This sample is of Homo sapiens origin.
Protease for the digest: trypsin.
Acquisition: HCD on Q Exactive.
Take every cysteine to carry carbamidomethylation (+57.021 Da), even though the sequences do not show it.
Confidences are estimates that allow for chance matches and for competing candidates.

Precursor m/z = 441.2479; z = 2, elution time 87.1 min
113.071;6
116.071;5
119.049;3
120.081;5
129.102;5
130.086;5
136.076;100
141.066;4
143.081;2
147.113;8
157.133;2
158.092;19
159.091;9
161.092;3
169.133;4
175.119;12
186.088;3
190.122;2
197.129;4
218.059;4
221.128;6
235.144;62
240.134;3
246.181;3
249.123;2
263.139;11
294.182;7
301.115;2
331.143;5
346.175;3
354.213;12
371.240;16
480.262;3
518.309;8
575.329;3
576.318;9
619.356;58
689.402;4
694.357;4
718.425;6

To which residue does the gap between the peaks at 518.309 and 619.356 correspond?
The distance between the peaks is 101.047, which fits the residue mass of threonine (T), 101.048.

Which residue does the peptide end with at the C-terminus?
R, arginine.

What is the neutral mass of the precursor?
M = (m/z − 1.00728) × 2 = 880.481 Da.

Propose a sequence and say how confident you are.
YVTFPVR - 99%

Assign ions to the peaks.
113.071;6 [?]
116.071;5 [?]
119.049;3 [?]
120.081;5 [imm F]
129.102;5 [?]
130.086;5 [?]
136.076;100 [imm Y]
141.066;4 [?]
143.081;2 [?]
147.113;8 [?]
157.133;2 [?]
158.092;19 [y_1-NH3]
159.091;9 [?]
161.092;3 [?]
169.133;4 [internal PV-CO]
175.119;12 [y_1]
186.088;3 [?]
190.122;2 [?]
197.129;4 [internal PV]
218.059;4 [?]
221.128;6 [internal TF-CO]
235.144;62 [a_2]
240.134;3 [?]
246.181;3 [?]
249.123;2 [internal TF]
263.139;11 [b_2]
294.182;7 [?]
301.115;2 [?]
331.143;5 [?]
346.175;3 [b_3-H2O]
354.213;12 [y_3-NH3]
371.240;16 [y_3]
480.262;3 [?]
518.309;8 [y_4]
575.329;3 [?]
576.318;9 [?]
619.356;58 [y_5]
689.402;4 [?]
694.357;4 [?]
718.425;6 [y_6]

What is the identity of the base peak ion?
The peak at m/z 136.076 is assigned to imm Y, which represents the immonium ion of tyrosine.

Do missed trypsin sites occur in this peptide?
Zero.

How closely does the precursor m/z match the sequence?
We calculate m/z 441.2476, so the error is +0.6 ppm.